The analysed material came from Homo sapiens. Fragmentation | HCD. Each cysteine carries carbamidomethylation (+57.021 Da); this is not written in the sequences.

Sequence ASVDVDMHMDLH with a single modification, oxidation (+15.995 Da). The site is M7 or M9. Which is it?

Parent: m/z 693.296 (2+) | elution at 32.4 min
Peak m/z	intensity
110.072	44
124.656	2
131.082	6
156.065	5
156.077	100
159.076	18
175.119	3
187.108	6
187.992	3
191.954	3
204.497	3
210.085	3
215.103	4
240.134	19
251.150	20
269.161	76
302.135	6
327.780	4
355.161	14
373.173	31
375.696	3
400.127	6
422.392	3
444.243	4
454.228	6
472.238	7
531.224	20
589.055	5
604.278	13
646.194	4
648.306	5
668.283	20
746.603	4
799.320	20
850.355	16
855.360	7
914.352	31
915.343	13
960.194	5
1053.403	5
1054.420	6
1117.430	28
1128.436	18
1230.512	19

The modification is assigned to M9: ASVDVDMHM(ox)DLH. y4 at 531.224, y5 at 668.283 and b8 at 855.360 will fit M9 but will not fit M7.

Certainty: 99%
Fragment annotation: 110.072 = immonium H, 131.082 = a2, 156.077 = y1, 159.076 = b2, 187.108 = SV internal, 215.103 = VD internal, 240.134 = b3-H2O, 251.150 = y2-H2O, 269.161 = y2, 302.135 = SVD internal, 355.161 = b4-H2O, 373.173 = b4, 400.127 = HM(ox)D internal, 444.243 = a5, 454.228 = b5-H2O, 472.238 = b5, 531.224 = y4, 668.283 = y5, 799.320 = y6, 850.355 = y7-CH4SO, 855.360 = b8, 914.352 = y7, 1117.430 = b10, 1128.436 = y9, 1230.512 = b11